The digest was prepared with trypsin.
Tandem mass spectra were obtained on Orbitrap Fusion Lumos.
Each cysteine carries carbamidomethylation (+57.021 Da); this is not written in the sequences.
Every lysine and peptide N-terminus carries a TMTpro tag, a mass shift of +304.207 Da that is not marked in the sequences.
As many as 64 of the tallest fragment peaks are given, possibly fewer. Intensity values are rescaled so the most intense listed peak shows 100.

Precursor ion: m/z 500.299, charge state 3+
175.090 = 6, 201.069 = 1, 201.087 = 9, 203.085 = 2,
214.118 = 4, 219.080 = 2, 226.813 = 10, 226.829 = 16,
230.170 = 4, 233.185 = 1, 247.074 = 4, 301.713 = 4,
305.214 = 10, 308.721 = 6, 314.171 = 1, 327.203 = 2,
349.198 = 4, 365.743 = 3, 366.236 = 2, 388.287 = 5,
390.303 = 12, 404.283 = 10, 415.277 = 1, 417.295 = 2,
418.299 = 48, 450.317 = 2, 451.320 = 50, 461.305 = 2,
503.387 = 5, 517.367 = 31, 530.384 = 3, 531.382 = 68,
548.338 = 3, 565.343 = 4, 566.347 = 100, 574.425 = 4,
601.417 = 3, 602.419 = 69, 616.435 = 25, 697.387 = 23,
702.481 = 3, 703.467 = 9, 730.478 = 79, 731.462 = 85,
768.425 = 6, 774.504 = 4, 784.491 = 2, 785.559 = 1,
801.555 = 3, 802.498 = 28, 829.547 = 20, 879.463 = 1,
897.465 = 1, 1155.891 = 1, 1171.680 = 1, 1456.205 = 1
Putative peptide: LIAEAMDK
Assignment confidence: 99%
Close rivals: none
Molecular formula: C54[13C]14H117N11[15N]4O19S
Calculated monoisotopic mass: 1497.8722 Da
Explained intensity: 69%
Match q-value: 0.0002
Ion assignments:
y1 451.320
y2 566.347
y3 697.387
y3++ 349.198
y4 768.425
y5 897.465
b1 418.299
b2 531.382
b3 602.419
b4 731.462
b5 802.498
y2-H2O 548.338
y5-H2O 879.463
b5-H2O 784.491
a1 390.303
a2 503.387
a3 574.425
a4 703.467
a5 774.504
int. AM-CO 175.090
int. AE 201.087
int. AM 203.085
int. MD-CO 219.080
int. MD 247.074
int. IAE 314.171
whole tag 305.214